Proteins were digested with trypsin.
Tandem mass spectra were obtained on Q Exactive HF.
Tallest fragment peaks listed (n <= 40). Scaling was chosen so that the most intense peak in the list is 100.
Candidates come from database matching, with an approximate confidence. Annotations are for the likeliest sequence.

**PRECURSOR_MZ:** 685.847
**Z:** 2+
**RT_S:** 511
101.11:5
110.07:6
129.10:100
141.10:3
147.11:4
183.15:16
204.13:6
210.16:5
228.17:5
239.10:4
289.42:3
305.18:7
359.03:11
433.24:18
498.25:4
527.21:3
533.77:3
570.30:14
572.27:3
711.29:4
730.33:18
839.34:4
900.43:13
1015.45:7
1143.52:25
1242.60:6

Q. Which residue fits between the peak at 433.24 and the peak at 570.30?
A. For a gap of 137.06, the match is histidine (H), with residue mass 137.06.

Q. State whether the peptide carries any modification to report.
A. Yes, it has carbamidomethylation on C8.

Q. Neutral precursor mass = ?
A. By the relation M = (m/z − 1.00728) × 2, M is 1369.679 Da.

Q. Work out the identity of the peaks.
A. 147.11 -> y1 +K | 204.13 -> y2 +G | 305.18 -> y3 +T | 433.24 -> y5 +GA | 570.30 -> y6 +H | 730.33 -> y7 +C(cam) | 900.43 -> y9 +AV | 1015.45 -> y10 +D | 1143.52 -> y12 +GA | 1242.60 -> y13 +V | 228.17 -> b2 +KV | 129.10 -> y1-H2O | 210.16 -> b2-H2O | 101.11 -> a1 | 110.07 -> imm(H)

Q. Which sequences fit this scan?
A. KVGADAVC(cam)HGATGK
Estimated confidence: 99%

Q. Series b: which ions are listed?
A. b2.

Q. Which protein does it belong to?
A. Argininosuccinate synthase (argG, A0A1I7NT45, Hyphomicrobium facile), residues 115 to 128 (not unique: other genes encoding it, 1).

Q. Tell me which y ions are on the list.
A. y1, y2, y3, y5, y6, y7, y9, y10, y12 and y13.

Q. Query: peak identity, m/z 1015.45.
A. Ion y10 is the peak at m/z 1015.45: the last 10 residues (DAVCHGATGK), charge 1+.